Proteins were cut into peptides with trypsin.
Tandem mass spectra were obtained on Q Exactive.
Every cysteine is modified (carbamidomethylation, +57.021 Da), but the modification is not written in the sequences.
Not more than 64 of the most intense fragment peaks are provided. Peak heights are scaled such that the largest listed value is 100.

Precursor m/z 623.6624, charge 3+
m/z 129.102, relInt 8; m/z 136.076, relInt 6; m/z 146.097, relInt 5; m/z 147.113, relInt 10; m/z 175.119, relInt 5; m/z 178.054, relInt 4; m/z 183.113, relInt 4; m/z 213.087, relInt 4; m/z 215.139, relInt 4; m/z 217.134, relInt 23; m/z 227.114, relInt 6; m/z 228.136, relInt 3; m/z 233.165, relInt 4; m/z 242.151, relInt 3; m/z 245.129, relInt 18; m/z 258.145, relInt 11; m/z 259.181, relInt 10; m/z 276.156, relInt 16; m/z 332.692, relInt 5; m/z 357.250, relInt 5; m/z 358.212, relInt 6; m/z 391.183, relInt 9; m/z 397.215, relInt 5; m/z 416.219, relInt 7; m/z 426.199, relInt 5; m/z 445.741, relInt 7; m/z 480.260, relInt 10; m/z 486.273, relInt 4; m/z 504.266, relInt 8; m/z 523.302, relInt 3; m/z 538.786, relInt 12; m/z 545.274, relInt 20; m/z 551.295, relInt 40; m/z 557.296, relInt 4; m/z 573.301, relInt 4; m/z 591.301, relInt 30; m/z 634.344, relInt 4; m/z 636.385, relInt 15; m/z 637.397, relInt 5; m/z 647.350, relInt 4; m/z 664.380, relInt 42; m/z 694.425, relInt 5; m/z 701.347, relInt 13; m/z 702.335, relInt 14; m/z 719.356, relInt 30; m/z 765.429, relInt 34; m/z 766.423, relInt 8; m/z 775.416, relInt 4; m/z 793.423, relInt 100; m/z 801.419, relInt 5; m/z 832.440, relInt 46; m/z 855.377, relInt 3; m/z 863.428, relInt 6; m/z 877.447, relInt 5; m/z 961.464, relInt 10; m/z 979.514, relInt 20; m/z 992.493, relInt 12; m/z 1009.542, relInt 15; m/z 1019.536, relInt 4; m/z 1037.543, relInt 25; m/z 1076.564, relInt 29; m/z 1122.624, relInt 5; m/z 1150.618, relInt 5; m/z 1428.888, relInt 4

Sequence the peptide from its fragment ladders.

In neutral form, the 3+ precursor at m/z 623.6624 has a mass of 1867.965 Da.

The y ladder begins at 19.018 (water plus a proton) and is read from the C-terminus:
y1 147.113: +128.095 = K
y2 276.156: +129.043 = E
y3 391.183: +115.027 = D
y4 504.266: +113.083 = L/I
y5 591.301: +87.035 = S
y6 719.356: +128.055 = Q
y7 832.440: +113.084 = L/I
y8 979.514: +147.074 = F
y9 1076.564: +97.050 = P
Delta mass, final y ion to intact peptide (MH+): 792.41 = a gap, not read here

b series, read from the N-terminus, beginning at a proton (1.007):
b(n) 480.260: +479.253 = a gap, not read here
b(n) 551.295: +71.035 = A
b(n) 664.380: +113.085 = L/I
b(n) 793.423: +129.043 = E
b(n) 1037.543: +244.120 = tentatively F + P, or L/I + M, order unknown
b(n) 1150.618: +113.075 = L/I

From these steps alone: (479.253 Da)ALEPFLQSLDEK. Mass does not tell L from I, so L stands for either.

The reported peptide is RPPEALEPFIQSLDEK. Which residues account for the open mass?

479.253: RPPE, 479.249 by calculation
Peptide mass: 1867.968 Da (calculated).

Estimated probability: 99%
Identified fragments: 793.42: b7+, 832.44: y7+, 664.38: b6+, 551.30: b5+, 765.43: a7+, 591.30: y5+, 719.36: y6+, 1076.56: y9+, 1037.54: b9+, 217.13: int(PF-CO), 979.51: y8+, 245.13: int(PF), 276.16: y2+, 1009.54: a9+, 636.39: a6+, 702.34: y6-NH3+, 701.35: y6-H2O+, 538.79: y9++, 258.15: y2-H2O+, 480.26: b4+, 147.11: y1+, 391.18: y3+, 504.27: y4+, 129.10: y1-H2O+, 445.74: b8++, 358.21: int(PFI), 1150.62: b10+, 332.69: b6++, 397.22: b7++, 573.30: int(PFIQS), 775.42: b7-H2O+, 1019.54: b9-H2O+, 647.35: b6-NH3+, 486.27: int(PFIQ), 523.30: a5+, 242.15: int(IQ)